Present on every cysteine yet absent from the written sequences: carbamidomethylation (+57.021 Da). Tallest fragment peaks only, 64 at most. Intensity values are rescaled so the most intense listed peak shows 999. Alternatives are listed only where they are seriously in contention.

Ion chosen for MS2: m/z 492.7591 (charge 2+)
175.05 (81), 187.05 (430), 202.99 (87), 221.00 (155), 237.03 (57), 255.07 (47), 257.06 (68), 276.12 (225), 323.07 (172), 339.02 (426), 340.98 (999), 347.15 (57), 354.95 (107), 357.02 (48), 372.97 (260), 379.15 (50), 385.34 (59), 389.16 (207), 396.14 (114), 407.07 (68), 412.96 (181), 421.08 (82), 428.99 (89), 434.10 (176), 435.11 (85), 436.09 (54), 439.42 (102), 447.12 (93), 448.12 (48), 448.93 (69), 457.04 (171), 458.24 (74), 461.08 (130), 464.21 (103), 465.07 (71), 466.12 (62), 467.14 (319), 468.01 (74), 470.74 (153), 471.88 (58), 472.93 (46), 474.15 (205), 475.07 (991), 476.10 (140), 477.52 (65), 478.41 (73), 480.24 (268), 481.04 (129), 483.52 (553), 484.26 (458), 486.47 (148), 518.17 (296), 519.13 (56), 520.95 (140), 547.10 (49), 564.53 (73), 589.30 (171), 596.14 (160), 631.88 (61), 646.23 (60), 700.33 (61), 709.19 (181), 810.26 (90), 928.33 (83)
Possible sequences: {"[Gln->pyro-Glu]-QGLNAELTR": "99%"}
Modified residues: cyclisation to pyroglutamate on the N-terminus | Share of listed intensity explained: 25% | Bonds covered: 5 of 8 | Protein: High frequency lysogenization protein HflD (hflD, Q8X736) | Protein positions: 79-87 | Observed mass: 983.504 Da | Residues whose order the peaks leave open: Q1-N4
Fragment annotation:
ion	m/z
y1 +R	175.05
y2 +T	276.12
y3 +L	389.16
y4 +E	518.17
y5 +A	589.30
b4	396.14
b5 +A	467.14
b6 +E	596.14
b7 +L	709.19
b8 +T	810.26
b4-17	379.15
precursor-18^2	483.52
b5 13C	468.01
y4 13C	519.13

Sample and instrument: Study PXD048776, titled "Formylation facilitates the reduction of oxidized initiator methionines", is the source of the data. The sample was taken from Escherichia coli. Experimental condition: method: C18 nanoLC, Orbitrap Fusion Lumos, positive mode, DDA CID. Proteolysis was carried out with trypsin. Fragmentation method: CID. Fragments were measured at unit resolution, so match them within 0.5 m/z.